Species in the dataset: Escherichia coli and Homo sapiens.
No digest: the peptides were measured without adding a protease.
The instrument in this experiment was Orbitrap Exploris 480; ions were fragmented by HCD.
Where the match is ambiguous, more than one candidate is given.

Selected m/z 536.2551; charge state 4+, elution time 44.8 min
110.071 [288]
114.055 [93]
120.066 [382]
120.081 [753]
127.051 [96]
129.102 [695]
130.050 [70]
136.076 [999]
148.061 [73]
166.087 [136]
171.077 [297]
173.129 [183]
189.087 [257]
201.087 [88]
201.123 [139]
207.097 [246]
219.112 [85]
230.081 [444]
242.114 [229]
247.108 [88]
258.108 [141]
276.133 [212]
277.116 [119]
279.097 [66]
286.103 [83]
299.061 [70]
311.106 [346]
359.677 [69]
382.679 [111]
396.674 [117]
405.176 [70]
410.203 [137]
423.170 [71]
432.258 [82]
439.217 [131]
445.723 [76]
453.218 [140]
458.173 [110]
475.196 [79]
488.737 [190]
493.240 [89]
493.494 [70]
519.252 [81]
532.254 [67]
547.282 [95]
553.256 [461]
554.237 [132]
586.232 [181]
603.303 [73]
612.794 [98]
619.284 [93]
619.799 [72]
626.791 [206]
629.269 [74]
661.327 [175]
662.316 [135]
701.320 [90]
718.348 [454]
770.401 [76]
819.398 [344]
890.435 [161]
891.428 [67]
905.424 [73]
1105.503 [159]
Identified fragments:
mz,ion
148.061,y1
432.258,y3
547.282,y4
661.327,y5
718.348,y6
359.677,y6^2
819.398,y7
410.203,y7^2
890.435,y8
445.723,y8^2
519.252,y9^2
619.284,y11^2
493.240,y16^4
629.269,b5
396.674,b6^2
905.424,b7
453.218,b7^2
488.737,b8^2
1105.503,b9
553.256,b9^2
626.791,b10^2
662.316,b11^2
130.050,y1-H2O
701.320,y6-NH3
201.087,int AE
219.112,int FA
277.116,int EF
279.097,int DY
110.071,imm. H
120.081,imm. F
136.076,imm. Y
493.494,y16^4 M+1
Possible identities:
- GDYHRYLAEFATGNDRKE - 0.99
Calculated mass: 2140.9926 Da; Matched intensity: 53%; Bond coverage: 13 of 17; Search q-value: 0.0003; From protein: 14-3-3 protein epsilon (YWHAE, P62258); Location: 126-143; Species: Homo sapiens; Order not fixed by the main ion series: G1-D2, Y3-R5, R16-K17